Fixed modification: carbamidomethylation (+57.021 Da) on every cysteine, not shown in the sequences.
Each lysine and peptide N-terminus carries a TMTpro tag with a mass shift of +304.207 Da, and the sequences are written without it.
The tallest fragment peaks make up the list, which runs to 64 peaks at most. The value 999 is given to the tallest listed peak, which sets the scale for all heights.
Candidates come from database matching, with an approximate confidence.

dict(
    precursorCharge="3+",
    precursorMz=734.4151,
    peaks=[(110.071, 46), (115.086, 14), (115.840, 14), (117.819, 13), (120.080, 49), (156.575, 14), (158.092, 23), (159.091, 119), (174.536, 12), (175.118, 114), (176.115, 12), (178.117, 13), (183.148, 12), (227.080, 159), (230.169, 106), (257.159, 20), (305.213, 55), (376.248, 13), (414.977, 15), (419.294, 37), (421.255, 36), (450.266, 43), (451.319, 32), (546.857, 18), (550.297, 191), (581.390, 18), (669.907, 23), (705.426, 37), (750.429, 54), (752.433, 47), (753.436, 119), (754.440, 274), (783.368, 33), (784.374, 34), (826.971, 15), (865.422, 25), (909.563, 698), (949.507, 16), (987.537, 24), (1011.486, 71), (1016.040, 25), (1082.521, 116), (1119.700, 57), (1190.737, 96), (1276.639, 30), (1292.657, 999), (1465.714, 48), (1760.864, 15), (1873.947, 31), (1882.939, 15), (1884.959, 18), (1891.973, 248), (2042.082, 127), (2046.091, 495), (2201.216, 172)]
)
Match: KGDPIAFAQDEFVR
Assignment confidence: 0.90
Modifications: only the fixed ones; Chemical formula: C88[13C]14H159N21[15N]4O28; Share of listed intensity explained: 52%; Bond coverage: 6 of 13; Order taken from the database: K1-D3, P4-I5, F7-D10, F12-V13
Fragment ions: {"imm. F": 120.08, "y1-NH3": 158.09, "y1": 175.12, "y2-NH3": 257.16, "tag ion": 305.21, "y3": 421.26, "y4": 550.30, "b3": 909.56, "y8": 1011.49, "y9": 1082.52, "b5": 1119.70, "b6": 1190.74, "y11": 1292.66, "precursor": 2201.22}

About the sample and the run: Digest: trypsin. Acquisition was done on Orbitrap Exploris 480. Peaks come from MaxQuant's processed lists, in which most multiply charged fragments are given as 1+.